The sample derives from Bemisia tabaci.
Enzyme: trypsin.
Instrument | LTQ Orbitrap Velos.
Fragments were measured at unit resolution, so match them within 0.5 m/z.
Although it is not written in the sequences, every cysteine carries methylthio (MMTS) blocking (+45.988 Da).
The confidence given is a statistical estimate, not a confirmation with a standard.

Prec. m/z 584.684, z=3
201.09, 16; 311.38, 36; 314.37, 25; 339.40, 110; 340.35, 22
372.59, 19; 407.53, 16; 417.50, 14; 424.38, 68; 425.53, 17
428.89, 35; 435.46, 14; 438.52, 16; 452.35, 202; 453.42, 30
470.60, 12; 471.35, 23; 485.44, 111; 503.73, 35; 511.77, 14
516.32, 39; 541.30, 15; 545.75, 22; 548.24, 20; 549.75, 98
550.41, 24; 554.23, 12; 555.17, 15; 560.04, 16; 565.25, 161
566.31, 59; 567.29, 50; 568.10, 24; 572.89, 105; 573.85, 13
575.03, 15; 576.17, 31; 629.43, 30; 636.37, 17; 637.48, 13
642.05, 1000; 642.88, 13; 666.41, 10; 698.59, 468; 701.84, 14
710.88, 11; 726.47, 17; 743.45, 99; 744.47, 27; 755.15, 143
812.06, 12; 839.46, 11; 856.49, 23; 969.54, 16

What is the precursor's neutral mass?
Result 1751.030 Da; calc: (m/z − 1.00728) × 3.

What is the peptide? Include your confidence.
ENLLLAELINIVNKR
ID confidence: 0.99

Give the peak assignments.
* 428.89 = y7++
* 452.35 = b4-H2O
* 453.42 = b4-H2O iso1
* 485.44 = y8++
* 503.73 = y13+++
* 516.32 = y4
* 549.75 = y9++
* 565.25 = b5-H2O
* 629.43 = y5
* 642.05 = y11++
* 698.59 = y12++
* 743.45 = y6
* 744.47 = y6 iso1
* 755.15 = y13++
* 856.49 = y7

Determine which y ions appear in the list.
y4, y5, y6, y7, y8, y9, y11, y12 and y13.